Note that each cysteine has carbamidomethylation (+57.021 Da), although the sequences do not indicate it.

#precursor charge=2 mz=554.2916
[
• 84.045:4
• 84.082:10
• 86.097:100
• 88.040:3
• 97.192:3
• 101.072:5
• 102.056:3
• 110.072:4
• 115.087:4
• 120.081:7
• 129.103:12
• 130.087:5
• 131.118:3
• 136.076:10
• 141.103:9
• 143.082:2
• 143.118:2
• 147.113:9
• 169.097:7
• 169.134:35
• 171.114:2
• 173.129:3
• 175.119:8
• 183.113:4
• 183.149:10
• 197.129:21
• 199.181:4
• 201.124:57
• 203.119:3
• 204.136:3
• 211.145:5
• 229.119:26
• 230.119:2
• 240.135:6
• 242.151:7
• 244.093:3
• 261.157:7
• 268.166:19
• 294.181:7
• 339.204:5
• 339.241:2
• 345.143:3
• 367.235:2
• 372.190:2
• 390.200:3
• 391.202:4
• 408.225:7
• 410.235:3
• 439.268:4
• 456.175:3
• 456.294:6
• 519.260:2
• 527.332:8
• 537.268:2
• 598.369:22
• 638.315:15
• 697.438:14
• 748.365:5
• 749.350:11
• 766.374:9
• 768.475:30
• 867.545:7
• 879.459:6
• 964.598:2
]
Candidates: {"DLIQTENFK": "99%"}
Chemical formula: C49H78N12O17
Error: +7.1 ppm
Bonds covered: 7 of 8
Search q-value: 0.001
Identified fragments: {"Imm-E-H2O": 84.05, "Imm-K-NH3": 84.08, "Imm-L/I": 86.10, "a(1)": 88.04, "Imm-Q": 101.07, "Imm-E": 102.06, "Imm-F": 120.08, "y(1)-H2O": 129.10, "y(1)-NH3": 130.09, "y(1)": 147.11, "a(2)": 201.12, "b(2)": 229.12, "int IQ": 242.15, "int EN": 244.09, "y(2)": 294.18, "int TEN": 345.14, "y(3)-NH3": 391.20, "y(3)": 408.23, "y(4)-H2O": 519.26, "y(4)": 537.27, "y(5)": 638.32, "y(6)-H2O": 748.37, "y(6)-NH3": 749.35, "y(6)": 766.37, "y(7)": 879.46}

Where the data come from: Sample details: material: dried whole insect powder. Peptides were generated by digestion with trypsin. Note that the instrument was Q Exactive HF.